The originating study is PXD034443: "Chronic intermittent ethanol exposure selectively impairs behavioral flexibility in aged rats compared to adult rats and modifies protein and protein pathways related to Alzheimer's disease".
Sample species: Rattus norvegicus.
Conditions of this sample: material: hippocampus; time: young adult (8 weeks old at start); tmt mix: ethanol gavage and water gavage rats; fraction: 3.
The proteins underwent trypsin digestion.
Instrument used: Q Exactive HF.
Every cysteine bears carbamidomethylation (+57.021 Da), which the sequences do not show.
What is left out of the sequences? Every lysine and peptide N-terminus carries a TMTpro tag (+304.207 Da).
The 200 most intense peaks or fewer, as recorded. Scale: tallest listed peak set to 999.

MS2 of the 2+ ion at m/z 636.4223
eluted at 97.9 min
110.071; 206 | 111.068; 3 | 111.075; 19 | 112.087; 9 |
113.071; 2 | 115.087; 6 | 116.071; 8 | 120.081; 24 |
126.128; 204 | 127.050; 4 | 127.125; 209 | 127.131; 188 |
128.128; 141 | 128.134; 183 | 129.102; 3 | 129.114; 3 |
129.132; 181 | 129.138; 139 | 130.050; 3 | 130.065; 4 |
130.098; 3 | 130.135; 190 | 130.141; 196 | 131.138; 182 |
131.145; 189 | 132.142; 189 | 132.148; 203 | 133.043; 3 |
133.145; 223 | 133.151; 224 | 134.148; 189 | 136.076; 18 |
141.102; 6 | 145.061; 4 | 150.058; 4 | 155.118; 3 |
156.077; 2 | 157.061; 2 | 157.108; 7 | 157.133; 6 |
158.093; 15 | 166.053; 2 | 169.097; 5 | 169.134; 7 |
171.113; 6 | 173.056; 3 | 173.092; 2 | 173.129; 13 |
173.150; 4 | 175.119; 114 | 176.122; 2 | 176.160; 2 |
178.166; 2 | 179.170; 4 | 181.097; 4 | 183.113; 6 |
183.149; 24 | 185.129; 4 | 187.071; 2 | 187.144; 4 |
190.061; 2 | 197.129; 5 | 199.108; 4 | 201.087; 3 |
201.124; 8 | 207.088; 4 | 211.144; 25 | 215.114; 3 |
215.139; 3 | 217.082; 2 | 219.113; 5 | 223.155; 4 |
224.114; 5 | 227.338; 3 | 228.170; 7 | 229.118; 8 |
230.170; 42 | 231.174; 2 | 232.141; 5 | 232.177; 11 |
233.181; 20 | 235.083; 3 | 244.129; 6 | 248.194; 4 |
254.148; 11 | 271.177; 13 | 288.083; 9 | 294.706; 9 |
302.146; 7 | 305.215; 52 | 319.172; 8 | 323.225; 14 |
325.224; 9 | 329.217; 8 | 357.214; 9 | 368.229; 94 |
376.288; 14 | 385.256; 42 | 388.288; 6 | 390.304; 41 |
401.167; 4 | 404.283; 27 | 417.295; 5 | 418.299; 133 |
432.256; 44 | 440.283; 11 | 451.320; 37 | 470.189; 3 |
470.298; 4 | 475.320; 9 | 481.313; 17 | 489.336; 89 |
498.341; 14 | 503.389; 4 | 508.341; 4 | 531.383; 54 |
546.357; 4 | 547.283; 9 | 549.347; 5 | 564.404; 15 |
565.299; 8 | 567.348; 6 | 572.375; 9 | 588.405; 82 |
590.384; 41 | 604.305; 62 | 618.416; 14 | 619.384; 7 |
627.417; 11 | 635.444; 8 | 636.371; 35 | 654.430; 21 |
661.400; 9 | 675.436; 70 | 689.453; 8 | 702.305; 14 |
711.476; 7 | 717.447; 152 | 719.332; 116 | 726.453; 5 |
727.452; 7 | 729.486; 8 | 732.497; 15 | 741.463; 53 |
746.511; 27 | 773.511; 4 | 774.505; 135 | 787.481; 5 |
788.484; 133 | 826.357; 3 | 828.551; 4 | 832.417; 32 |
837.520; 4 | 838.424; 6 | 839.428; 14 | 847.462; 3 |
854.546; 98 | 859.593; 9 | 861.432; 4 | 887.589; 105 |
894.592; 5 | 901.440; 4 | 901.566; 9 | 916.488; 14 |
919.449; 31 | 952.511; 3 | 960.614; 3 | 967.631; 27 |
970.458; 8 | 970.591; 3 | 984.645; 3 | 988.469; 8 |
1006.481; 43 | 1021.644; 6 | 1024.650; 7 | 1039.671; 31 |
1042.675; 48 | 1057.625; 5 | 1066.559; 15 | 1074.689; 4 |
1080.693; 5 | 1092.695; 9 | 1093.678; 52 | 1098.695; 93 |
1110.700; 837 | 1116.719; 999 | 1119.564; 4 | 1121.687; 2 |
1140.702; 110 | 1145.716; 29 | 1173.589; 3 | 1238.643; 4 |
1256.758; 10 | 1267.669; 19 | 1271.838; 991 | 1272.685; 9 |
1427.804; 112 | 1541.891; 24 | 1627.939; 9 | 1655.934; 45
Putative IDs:
- LLSGVLPLR (0.99)
Modifications: only the fixed ones
Calculated monoisotopic mass: 1270.8297 Da
Precursor error: +0.2 ppm
Share of listed intensity explained: 54%
Bond coverage: 8 of 8
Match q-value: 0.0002
Order not fixed by the main ion series: none
Marked peaks:
m/z 112.087: imm. R-NH3
m/z 126.128: reporter
m/z 127.125: reporter
m/z 127.131: reporter
m/z 128.128: reporter
m/z 128.134: reporter
m/z 129.114: imm. R
m/z 129.132: reporter
m/z 129.138: reporter
m/z 130.135: reporter
m/z 130.141: reporter
m/z 131.138: reporter
m/z 131.145: reporter
m/z 132.142: reporter
m/z 132.148: reporter
m/z 133.145: reporter
m/z 133.151: reporter
m/z 134.148: reporter
m/z 157.108: y1-H2O
m/z 158.093: y1-NH3
m/z 175.119: y1
m/z 176.122: y1 M+1
m/z 271.177: y2-NH3
m/z 305.215: cleaved tag
m/z 368.229: y3-NH3
m/z 385.256: y3
m/z 390.304: a1
m/z 418.299: b1
m/z 481.313: y4-NH3
m/z 498.341: y4
m/z 503.389: a2
m/z 531.383: b2
m/z 618.416: b3
m/z 627.417: prec-H2O++
m/z 654.430: y6
m/z 675.436: b4
m/z 741.463: y7
m/z 746.511: a5
m/z 774.505: b5
m/z 837.520: y8-NH3
m/z 854.546: y8
m/z 859.593: a6
m/z 887.589: b6
m/z 984.645: b7
m/z 1271.838: prec